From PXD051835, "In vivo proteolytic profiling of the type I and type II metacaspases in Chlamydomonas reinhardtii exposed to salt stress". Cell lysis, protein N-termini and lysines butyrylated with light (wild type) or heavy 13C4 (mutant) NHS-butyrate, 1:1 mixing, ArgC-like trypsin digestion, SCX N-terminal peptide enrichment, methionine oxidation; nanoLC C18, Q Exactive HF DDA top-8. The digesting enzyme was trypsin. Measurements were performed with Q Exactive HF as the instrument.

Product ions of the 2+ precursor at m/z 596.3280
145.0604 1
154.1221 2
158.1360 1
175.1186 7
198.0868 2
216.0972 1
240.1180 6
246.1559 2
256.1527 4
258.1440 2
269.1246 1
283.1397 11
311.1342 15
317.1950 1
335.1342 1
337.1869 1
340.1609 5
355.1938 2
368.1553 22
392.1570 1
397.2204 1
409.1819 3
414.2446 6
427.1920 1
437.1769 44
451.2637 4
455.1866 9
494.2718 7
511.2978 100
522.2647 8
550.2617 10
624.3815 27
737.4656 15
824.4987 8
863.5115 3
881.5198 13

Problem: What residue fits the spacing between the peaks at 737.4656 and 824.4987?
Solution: The spacing comes out at 87.0331. That corresponds to serine (S), residue mass 87.0320.

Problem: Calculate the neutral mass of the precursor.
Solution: Multiplying (m/z − 1.00728) by 2 gives a neutral mass of 1190.641 Da.

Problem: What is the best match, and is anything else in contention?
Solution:
1. [-17.0265]-QGAAGSLLPPAAR | confident

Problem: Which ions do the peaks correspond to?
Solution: 511.2978 [y5] | 437.1769 [b6-H2O] | 624.3815 [y6] | 368.1553 [b5] | 311.1342 [b4] | 737.4656 [y7] | 881.5198 [y9] | 283.1397 [a4] | 550.2617 [b7-H2O] | 455.1866 [b6] | 824.4987 [y8] | 494.2718 [y5-NH3] | 175.1186 [y1] | 414.2446 [y4] | 340.1609 [a5] | 863.5115 [y9-H2O] | 246.1559 [y2] | 198.0868 [int(AGS-H2O)] | 258.1440 [int(GSL)] | 337.1869 [int(PPAA)] | 427.1920 [a6] | 397.2204 [y4-NH3] | 216.0972 [int(AGS)] | 317.1950 [y3] | 145.0604 [int(GS)]

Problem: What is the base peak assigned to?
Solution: The peak at m/z 511.2978 is assigned to y5, which represents the last 5 residues (PPAAR), charge 1+.

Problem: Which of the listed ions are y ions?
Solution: y1, y2, y3, y4, y5, y6, y7, y8 and y9.